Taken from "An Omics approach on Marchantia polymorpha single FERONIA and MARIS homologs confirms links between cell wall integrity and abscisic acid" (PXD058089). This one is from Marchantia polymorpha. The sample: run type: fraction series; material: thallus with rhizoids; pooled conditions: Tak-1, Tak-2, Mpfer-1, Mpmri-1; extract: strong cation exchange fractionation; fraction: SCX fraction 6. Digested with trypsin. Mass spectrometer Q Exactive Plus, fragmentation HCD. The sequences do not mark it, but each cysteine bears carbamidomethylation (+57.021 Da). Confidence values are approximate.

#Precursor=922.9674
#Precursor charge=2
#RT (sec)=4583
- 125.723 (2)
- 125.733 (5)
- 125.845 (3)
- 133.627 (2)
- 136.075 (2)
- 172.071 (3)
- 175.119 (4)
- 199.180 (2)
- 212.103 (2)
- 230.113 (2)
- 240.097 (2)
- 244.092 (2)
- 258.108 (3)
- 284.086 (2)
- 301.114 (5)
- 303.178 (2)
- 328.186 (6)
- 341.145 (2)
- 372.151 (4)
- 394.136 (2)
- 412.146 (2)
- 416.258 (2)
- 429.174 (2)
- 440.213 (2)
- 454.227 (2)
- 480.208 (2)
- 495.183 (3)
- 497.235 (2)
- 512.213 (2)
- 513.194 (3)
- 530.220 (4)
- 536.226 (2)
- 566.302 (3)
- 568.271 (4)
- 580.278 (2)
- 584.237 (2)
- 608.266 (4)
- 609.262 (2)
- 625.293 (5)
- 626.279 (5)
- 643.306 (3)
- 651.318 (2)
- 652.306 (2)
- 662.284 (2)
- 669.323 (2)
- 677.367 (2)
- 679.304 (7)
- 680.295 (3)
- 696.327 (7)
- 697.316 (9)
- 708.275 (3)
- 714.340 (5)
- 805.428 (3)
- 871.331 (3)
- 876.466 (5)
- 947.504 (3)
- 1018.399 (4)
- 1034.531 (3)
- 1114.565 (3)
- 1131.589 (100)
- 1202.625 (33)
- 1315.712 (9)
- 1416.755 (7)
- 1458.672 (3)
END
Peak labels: y1 (175.119) | y2 (303.178) | y3 (416.258) | y5 (677.367) | y6 (805.428) | y7 (876.466) | y8 (947.504) | y9 (1034.531) | y10 (1131.589) | y10(2+) (566.302) | y11 (1202.625) | y12 (1315.712) | y13 (1416.755) | b2 (172.071) | b3 (301.114) | b4 (429.174) | b5 (530.220) | b6 (643.306) | b7 (714.340) | y10-NH3 (1114.565) | b3-NH3 (284.086) | b4-NH3 (412.146) | b5-H2O (512.213) | b5-NH3 (513.194) | b6-H2O (625.293) | b6-NH3 (626.279) | b7-H2O (696.327) | b7-NH3 (697.316) | int. QT-H2O (212.103) | int. QT (230.113) | int. EQ-H2O (240.097) | int. NE (244.092) | int. EQ (258.108) | int. NEQ (372.151)
Peptide call: GNEQTLAPSAAQNFLQR
Assignment confidence: confident
Alternative assignments: -
PTMs: none | Mass error: +1.4 ppm | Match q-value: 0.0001 | Neutral mass: 1843.920 Da | Order not fixed by the main ion series: G1-N2, N13-F14